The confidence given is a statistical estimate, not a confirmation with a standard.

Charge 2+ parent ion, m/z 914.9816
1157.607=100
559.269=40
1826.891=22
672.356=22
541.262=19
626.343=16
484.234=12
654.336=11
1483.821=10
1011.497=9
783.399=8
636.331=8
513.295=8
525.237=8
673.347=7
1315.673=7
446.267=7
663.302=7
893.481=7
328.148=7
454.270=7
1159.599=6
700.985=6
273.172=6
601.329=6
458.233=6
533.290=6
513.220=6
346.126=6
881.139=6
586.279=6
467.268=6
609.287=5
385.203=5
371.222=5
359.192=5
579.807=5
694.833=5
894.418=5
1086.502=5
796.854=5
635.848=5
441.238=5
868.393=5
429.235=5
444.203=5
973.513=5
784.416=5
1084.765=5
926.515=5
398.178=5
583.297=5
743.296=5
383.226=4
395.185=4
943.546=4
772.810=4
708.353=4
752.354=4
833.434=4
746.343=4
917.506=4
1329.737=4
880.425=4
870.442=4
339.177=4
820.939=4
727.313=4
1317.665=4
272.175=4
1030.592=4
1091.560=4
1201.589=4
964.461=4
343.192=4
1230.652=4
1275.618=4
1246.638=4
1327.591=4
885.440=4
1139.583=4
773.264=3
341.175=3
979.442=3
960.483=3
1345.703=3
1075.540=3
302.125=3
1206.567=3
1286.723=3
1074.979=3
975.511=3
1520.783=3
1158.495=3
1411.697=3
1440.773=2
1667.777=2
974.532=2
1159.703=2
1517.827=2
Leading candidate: AETSLGIPSPTEISAEVK [fairly high, 90%]
Chemical formula: C79H133N19O30
Monoisotopic mass: 1827.9466 Da
Backbone bonds with an ion: 6 of 17
Species: Mus musculus
Residues the ladder does not order: A1-S4, L5-G6, P8-S9, P10-I13, A15-K18
Peaks accounted for: 1157.61 -> y11; 559.27 -> b6; 672.36 -> b7; 541.26 -> b6-H2O; 484.23 -> b5-H2O; 654.34 -> b7-H2O; 446.27 -> y4; 328.15 -> int(PTE); 533.29 -> y5; 359.19 -> int(TSLG); 635.85 -> y12^2; 429.24 -> y4-NH3; 973.51 -> y9; 870.44 -> y17-H2O^2; 1139.58 -> y11-H2O; 1440.77 -> y14

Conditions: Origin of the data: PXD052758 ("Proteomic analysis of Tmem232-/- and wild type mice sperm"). The sample derives from Mus musculus. Experimental condition: material: sperm from caudal epididymis; time: 8 weeks old; multiplexed genotypes: Tmem232 knockout and wild type. enzyme=trypsin. The instrument was timsTOF Pro. Fragments with a clear isotope pattern were recalculated as singly charged ions.